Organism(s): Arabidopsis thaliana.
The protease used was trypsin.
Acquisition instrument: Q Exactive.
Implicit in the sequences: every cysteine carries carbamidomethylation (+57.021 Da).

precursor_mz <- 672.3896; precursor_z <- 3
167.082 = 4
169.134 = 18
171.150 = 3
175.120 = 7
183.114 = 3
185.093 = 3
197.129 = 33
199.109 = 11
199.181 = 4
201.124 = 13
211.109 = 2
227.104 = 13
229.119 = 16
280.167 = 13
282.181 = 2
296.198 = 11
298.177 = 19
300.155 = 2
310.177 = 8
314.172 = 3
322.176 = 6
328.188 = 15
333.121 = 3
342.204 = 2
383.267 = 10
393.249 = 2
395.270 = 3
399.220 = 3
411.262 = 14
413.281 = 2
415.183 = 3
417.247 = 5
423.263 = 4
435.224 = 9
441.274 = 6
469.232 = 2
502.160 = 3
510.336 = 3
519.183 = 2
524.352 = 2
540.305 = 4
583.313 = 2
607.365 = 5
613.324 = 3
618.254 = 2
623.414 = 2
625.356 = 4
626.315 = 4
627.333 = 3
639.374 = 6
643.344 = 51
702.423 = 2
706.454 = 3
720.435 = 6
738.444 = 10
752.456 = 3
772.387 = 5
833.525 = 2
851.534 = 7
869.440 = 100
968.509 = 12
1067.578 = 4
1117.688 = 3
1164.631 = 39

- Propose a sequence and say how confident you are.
  EVVLPSLIPVVPEPELER
Confidence in the match: 0.99

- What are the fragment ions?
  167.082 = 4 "int PS-H2O"
169.134 = 18 "int PV-CO"
171.150 = 3 "none"
175.120 = 7 "y1"
183.114 = 3 "none"
185.093 = 3 "int PS"
197.129 = 33 "int PV"
199.109 = 11 "int PE-CO"
199.181 = 4 "none"
201.124 = 13 "a2"
211.109 = 2 "b2-H2O"
227.104 = 13 "int PE"
229.119 = 16 "b2"
280.167 = 13 "int LPS-H2O"
282.181 = 2 "none"
296.198 = 11 "int PVV"
298.177 = 19 "int LPS"
300.155 = 2 "none"
310.177 = 8 "b3-H2O"
314.172 = 3 "none"
322.176 = 6 "y5²⁺"
328.188 = 15 "b3"
333.121 = 3 "none"
342.204 = 2 "none"
383.267 = 10 "none"
393.249 = 2 "int PVVP"
395.270 = 3 "none"
399.220 = 3 "none"
411.262 = 14 "int LPSL"
413.281 = 2 "a4"
415.183 = 3 "none"
417.247 = 5 "y3"
423.263 = 4 "b4-H2O"
435.224 = 9 "y7²⁺"
441.274 = 6 "b4"
469.232 = 2 "int EPEL"
502.160 = 3 "none"
510.336 = 3 "none"
519.183 = 2 "none"
524.352 = 2 "none"
540.305 = 4 "none"
583.313 = 2 "none"
607.365 = 5 "none"
613.324 = 3 "none"
618.254 = 2 "none"
623.414 = 2 "none"
625.356 = 4 "b6"
626.315 = 4 "y5-NH3"
627.333 = 3 "none"
639.374 = 6 "none"
643.344 = 51 "y5"
702.423 = 2 "none"
706.454 = 3 "none"
720.435 = 6 "b7-H2O"
738.444 = 10 "b7"
752.456 = 3 "none"
772.387 = 5 "y6"
833.525 = 2 "b8-H2O"
851.534 = 7 "b8"
869.440 = 100 "y7"
968.509 = 12 "y8"
1067.578 = 4 "y9"
1117.688 = 3 "none"
1164.631 = 39 "y10"

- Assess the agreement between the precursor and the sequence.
  The deviation from the calculated m/z of 672.3856 is +5.9 ppm.

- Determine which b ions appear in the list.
  b2, b3, b4, b6, b7 and b8.

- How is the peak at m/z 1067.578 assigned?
  m/z 1067.578 is labelled y9, which refers to the last 9 residues (VVPEPELER), charge 1+.